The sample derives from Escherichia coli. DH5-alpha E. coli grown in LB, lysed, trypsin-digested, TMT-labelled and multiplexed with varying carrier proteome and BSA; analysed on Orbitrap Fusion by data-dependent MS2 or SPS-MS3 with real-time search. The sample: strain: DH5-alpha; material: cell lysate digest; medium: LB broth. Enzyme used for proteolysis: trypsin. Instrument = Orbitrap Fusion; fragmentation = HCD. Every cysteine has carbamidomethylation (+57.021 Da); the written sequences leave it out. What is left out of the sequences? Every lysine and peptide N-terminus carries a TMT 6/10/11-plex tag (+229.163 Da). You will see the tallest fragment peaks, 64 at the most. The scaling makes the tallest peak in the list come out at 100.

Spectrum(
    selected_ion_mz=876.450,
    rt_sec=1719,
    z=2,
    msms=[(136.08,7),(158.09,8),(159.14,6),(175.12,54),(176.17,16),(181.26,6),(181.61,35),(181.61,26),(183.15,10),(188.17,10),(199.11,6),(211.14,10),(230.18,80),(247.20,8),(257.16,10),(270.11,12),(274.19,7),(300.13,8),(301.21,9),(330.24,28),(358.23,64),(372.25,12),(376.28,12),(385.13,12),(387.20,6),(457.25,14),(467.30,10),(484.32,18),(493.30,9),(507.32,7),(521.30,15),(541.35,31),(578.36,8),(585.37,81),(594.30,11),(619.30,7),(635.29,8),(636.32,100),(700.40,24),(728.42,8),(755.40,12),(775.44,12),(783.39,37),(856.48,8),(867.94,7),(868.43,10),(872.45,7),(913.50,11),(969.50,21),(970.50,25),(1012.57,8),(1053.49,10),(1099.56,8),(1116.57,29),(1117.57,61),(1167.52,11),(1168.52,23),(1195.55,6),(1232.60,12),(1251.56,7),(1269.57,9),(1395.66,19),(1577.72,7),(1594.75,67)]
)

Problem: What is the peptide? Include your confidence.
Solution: QYDFPGDDTPIVR [0.99]

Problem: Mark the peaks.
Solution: 175.12 y1 | 274.19 y2 | 484.32 y4 | 585.37 y5 | 700.40 y6 | 872.45 y8 | 969.50 y9 | 1116.57 y10 | 636.32 b3 | 783.39 b4 | 1167.52 b8 | 158.09 y1-NH3 | 257.16 y2-NH3 | 467.30 y4-NH3 | 619.30 b3-NH3 | 183.15 int. PI-CO | 199.11 int. TP | 211.14 int. PI | 270.11 int. PGD | 385.13 int. PGDD | 136.08 Y immonium | 970.50 y9 iso1

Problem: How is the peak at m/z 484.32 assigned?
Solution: At m/z 484.32: y4, corresponding to the last 4 residues (PIVR), charge 1+.

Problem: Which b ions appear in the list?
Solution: b3, b4 and b8.

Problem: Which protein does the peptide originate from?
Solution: Elongation factor Tu (tufA, P0A6N3), residues 160 to 172.

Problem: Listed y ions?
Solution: y1, y2, y4, y5, y6, y8, y9 and y10.